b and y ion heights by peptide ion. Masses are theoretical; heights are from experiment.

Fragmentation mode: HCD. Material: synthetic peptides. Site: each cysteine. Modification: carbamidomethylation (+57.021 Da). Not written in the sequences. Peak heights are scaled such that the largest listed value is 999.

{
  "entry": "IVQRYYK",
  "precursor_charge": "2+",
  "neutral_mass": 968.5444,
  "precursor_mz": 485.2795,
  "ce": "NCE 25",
  "data": [[147.113, 250, "y1"], [213.160, 280, "b2"], [310.176, 80, "y2"], [330.695, 40, "b5^2"], [341.218, 20, "b3"], [379.203, 110, "y5^2"], [428.737, 390, "y6^2"], [473.239, 30, "y3"], [497.319, 70, "b4"], [629.341, 110, "y4"], [660.383, 150, "b5"], [757.399, 999, "y5"], [823.446, 470, "b6"], [856.468, 340, "y6"]]
}

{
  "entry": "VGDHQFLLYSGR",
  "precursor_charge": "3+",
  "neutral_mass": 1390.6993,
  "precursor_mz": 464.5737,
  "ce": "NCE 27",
  "data": [[175.119, 40, "y1"], [232.140, 60, "y2"], [241.622, 80, "y4^2"], [298.164, 30, "y5^2"], [319.172, 410, "y3"], [342.659, 20, "b6^2"], [399.201, 30, "b7^2"], [409.183, 10, "b4"], [482.236, 999, "y4"], [537.242, 50, "b5"], [560.799, 30, "y9^2"], [595.320, 609, "y5"], [646.823, 130, "y11^2"], [684.310, 250, "b6"], [708.404, 70, "y6"], [797.394, 310, "b7"], [855.472, 30, "y7"], [910.478, 90, "b8"], [983.531, 20, "y8"]]
}

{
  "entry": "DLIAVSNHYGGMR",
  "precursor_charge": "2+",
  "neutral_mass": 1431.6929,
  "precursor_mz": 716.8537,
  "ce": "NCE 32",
  "data": [[175.119, 679, "y1"], [229.118, 929, "b2"], [342.202, 619, "b3"], [413.239, 440, "b4"], [420.202, 150, "y4"], [461.203, 150, "y8^2"], [510.738, 160, "y9^2"], [546.256, 350, "y10^2"], [583.266, 280, "y5"], [602.798, 180, "y11^2"], [720.325, 180, "y6"], [834.368, 220, "y7"], [921.400, 999, "y8"], [1020.468, 500, "y9"], [1091.505, 779, "y10"], [1204.589, 80, "y11"]]
}

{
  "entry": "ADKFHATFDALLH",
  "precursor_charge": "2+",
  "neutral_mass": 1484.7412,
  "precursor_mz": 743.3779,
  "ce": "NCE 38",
  "data": [[156.077, 999, "y1"], [187.071, 20, "b2"], [269.161, 190, "y2"], [315.166, 30, "b3"], [382.245, 20, "y3"], [453.282, 20, "y4"], [459.727, 10, "b8^2"], [462.235, 80, "b4"], [512.764, 20, "y9^2"], [517.241, 30, "b9^2"], [552.759, 10, "b10^2"], [568.309, 10, "y5"], [599.294, 50, "b5"], [670.331, 40, "b6"], [715.377, 10, "y6"], [771.378, 20, "b7"], [816.425, 20, "y7"], [887.462, 20, "y8"], [918.447, 20, "b8"], [1024.521, 10, "y9"], [1033.474, 40, "b9"], [1104.511, 50, "b10"], [1217.595, 30, "b11"]]
}

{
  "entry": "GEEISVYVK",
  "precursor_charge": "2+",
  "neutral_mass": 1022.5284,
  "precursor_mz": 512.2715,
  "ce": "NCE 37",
  "data": [[147.113, 340, "y1"], [187.071, 999, "b2"], [246.181, 370, "y2"], [316.114, 220, "b3"], [409.245, 579, "y3"], [508.313, 140, "y4"], [595.345, 629, "y5"], [708.429, 250, "y6"], [837.472, 210, "y7"]]
}

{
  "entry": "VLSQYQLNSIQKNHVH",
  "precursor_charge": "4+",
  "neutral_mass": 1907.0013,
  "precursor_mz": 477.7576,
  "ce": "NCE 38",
  "data": [[156.077, 999, "y1"], [213.160, 240, "b2"], [255.145, 140, "y2"], [300.192, 30, "b3"], [392.204, 80, "y3"], [428.250, 80, "b4"], [438.246, 20, "y7^2"], [481.762, 70, "y8^2"], [494.260, 20, "y12^3"], [506.247, 90, "y4"], [538.783, 60, "y9^2"], [591.314, 60, "b5"], [595.325, 50, "y10^2"], [634.342, 90, "y5"], [719.372, 30, "b6"], [762.401, 90, "y6"], [875.485, 20, "y7"], [962.517, 40, "y8"], [1076.560, 30, "y9"]]
}

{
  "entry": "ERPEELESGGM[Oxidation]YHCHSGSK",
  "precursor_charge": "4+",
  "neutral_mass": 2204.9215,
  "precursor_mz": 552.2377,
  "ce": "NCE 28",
  "data": [[147.113, 20, "y1"], [234.145, 20, "y2"], [286.151, 60, "b2"], [291.166, 30, "y3"], [321.148, 50, "b5^2"], [377.690, 70, "b6^2"], [378.198, 70, "y4"], [406.677, 20, "y7^2"], [412.834, 20, "y11^3"], [441.845, 130, "y12^3"], [442.211, 50, "b7^2"], [485.727, 20, "b8^2"], [488.209, 20, "y8^2"], [512.246, 80, "b4"], [515.257, 30, "y5"], [522.554, 10, "y14^3"], [561.726, 20, "y9^2"], [590.237, 90, "y10^2"], [618.748, 290, "y11^2"], [641.289, 799, "b5"], [662.264, 999, "y12^2"], [675.288, 60, "y6"], [687.279, 10, "b18^3"], [726.785, 380, "y13^2"], [754.373, 360, "b6"], [783.327, 60, "y14^2"], [812.347, 40, "y7"], [883.416, 90, "b7"], [975.410, 20, "y8"]]
}

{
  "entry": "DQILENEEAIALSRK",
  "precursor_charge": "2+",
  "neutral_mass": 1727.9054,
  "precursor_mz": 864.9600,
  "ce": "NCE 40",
  "data": [[147.113, 30, "y1"], [244.093, 999, "b2"], [303.214, 20, "y2"], [357.177, 200, "b3"], [390.246, 40, "y3"], [470.261, 20, "b4"], [503.330, 40, "y4"], [574.367, 110, "y5"], [687.451, 50, "y6"], [758.488, 100, "y7"], [887.531, 70, "y8"], [1016.573, 40, "y9"], [1130.616, 100, "y10"], [1259.659, 90, "y11"], [1372.743, 50, "y12"]]
}

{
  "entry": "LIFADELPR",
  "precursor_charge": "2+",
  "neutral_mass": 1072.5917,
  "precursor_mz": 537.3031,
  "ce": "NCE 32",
  "data": [[175.119, 20, "y1"], [227.175, 270, "b2"], [272.172, 70, "y2"], [374.244, 30, "b3"], [385.256, 70, "y3"], [424.219, 40, "y7^2"], [514.298, 160, "y4"], [629.325, 250, "y5"], [700.362, 300, "y6"], [847.431, 999, "y7"], [960.515, 40, "y8"]]
}